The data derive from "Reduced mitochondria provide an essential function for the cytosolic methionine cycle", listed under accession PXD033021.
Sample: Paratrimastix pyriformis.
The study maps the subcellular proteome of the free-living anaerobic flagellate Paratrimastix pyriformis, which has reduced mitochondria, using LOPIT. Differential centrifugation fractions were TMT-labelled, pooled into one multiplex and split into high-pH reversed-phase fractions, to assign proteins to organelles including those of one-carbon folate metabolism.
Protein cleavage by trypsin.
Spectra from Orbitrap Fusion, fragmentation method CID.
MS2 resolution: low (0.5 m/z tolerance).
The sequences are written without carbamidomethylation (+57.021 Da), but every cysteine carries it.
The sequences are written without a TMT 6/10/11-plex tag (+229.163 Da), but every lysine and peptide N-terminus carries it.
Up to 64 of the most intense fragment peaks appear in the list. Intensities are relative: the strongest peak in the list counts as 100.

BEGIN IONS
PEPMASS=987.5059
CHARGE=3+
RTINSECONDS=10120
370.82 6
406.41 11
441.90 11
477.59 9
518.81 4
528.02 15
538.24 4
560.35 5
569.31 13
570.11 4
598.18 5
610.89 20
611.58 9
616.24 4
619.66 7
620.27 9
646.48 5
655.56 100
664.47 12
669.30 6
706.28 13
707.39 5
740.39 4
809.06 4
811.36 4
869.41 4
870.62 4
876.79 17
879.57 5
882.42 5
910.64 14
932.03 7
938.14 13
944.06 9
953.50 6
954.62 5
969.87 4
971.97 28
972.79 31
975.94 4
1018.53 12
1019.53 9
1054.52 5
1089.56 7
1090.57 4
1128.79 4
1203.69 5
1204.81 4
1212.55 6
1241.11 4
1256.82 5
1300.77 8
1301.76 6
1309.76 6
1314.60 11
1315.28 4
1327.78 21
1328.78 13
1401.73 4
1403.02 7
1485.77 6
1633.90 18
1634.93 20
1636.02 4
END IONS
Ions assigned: b(7)++ at 406.41; b(8)++ at 441.90; b(9)++ at 477.59; b(10)++ at 528.02; y(5) at 538.24; b(4) at 598.18; b(13)-H2O++ at 655.56; b(13)++ at 664.47; b(5) at 669.30; y(7) at 706.28; y(7) isotope at 707.39; b(6) at 740.39; b(7) at 811.36; b(16)-H2O++ at 870.62; b(16)++ at 879.57; b(8) at 882.42; b(9) at 953.50; b(18)++ at 971.97; y(10) at 1018.53; y(10) isotope at 1019.53; b(10) at 1054.52; y(11) at 1089.56; y(11) isotope at 1090.57; y(12) at 1203.69; y(12) isotope at 1204.81; b(12) at 1256.82; b(13)-H2O at 1309.76; b(25)++ at 1314.60; b(13) at 1327.78; b(13) isotope at 1328.78; y(15) at 1633.90; y(15) isotope at 1634.93
Rank 1: AEPAAAAAATTTAPWFNAPTNPAGFTTL
Reliability: fairly high, 90%
Modified residues: only the fixed ones | Explained intensity: 61% | Backbone bonds with an ion: 15 of 27 | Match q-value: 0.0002 | Source protein: Uncharacterized protein (PAPYR_10345, A0ABQ8U8S4) | Location: 334-361 | Stretches of unproven order: A1-A4, P14-F16, P19-N21, P22-A23, G24-F25, T26-L28